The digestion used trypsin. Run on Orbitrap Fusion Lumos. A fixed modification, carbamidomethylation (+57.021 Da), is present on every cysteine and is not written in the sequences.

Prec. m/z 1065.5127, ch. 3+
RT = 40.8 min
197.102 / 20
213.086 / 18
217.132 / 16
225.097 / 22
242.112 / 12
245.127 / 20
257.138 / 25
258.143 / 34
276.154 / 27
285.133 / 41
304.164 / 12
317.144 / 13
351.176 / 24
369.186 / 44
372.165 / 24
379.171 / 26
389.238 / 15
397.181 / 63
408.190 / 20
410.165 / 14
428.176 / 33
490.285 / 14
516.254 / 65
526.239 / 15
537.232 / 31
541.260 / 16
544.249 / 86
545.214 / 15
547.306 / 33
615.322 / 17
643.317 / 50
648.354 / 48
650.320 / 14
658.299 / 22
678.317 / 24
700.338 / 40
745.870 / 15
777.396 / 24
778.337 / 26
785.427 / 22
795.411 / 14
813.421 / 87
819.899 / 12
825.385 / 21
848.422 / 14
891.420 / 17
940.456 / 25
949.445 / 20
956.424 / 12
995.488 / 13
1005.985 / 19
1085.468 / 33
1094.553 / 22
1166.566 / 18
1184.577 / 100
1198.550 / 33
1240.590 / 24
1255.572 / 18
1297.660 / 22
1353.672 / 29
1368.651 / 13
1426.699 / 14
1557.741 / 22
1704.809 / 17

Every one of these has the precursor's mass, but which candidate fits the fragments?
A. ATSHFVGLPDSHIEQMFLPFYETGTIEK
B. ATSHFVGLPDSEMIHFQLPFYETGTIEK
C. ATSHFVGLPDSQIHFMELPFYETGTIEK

C fits best.

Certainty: 99%
Peak annotations:
y2	276.154
y3	389.238
y4	490.285
y5	547.306
y6	648.354
y7	777.396
y8	940.456
y10	1184.577
y11	1297.660
y12	1426.699
y13	1557.741
y14	1704.809
b4	397.181
b5	544.249
b6	643.317
b7	700.338
b8	813.421
b12	1240.590
b13	1353.672
b14++	745.870
b17++	949.445
b18++	1005.985
y2-H2O	258.143
y10-H2O	1166.566
b3-H2O	242.112
b4-H2O	379.171
b5-H2O	526.239
b8-H2O	795.411
a4	369.186
a5	516.254
a6	615.322
a8	785.427
SH-CO internal	197.102
PD internal	213.086
PF-CO internal	217.132
SH internal	225.097
PF internal	245.127
HF-CO internal	257.138
HF internal	285.133
FVG internal	304.164
SHF internal	372.165
PFY internal	408.190
PDSQ internal	428.176
PFYE internal	537.232
PDSQI internal	541.260
HFME internal	545.214
PDSQIH internal	678.317